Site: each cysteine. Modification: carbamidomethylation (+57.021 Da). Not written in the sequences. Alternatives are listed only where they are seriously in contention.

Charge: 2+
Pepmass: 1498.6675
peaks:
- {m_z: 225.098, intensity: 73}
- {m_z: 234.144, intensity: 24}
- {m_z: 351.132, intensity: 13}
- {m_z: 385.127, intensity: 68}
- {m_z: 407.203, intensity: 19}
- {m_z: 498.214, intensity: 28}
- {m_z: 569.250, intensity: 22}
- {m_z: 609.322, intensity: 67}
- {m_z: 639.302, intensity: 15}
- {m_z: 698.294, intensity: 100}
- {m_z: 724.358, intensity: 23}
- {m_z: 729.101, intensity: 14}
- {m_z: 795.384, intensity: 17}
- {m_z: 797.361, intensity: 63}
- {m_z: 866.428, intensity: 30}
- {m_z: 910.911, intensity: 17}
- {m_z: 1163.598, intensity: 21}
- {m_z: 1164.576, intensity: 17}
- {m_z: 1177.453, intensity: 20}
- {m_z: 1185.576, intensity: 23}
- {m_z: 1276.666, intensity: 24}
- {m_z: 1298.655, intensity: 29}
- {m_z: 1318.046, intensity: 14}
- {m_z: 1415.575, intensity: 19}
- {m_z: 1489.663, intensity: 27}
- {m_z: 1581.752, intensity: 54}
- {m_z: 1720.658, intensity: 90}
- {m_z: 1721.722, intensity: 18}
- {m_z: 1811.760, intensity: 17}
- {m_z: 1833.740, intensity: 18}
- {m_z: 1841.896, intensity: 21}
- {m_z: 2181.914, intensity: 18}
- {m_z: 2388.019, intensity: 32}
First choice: SHCIAEVENDEMPADLPSLAADFVESK and a sodium ion in place of a proton (+21.982 Da), position not fixed by the fragments
Confidence: fairly high, 90%
Protein: Albumin (ALB, P02768); Species: Homo sapiens
Annotated peaks: 234.144 y2+; 609.322 y5+; 724.358 y6+; 795.384 y7+; 866.428 y8+; 1163.598 y11+; 1276.666 y12+; 1581.752 y15+; 1841.896 y17+; 225.098 b2+; 385.127 b3+; 498.214 b4+; 569.250 b5+; 698.294 b6+; 797.361 b7+; 1415.575 b12+; 1720.658 b15+; 1833.740 b16+; 2388.019 b22+; 1489.663 parent-H2O++

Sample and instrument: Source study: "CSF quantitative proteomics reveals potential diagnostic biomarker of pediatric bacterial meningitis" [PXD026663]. The sample material stems from Homo sapiens. Recorded for this sample: material: cerebrospinal fluid. enzyme=trypsin. Which instrument? Q Exactive. Where isotope peaks gave a fragment's charge, it was converted to its singly charged m/z.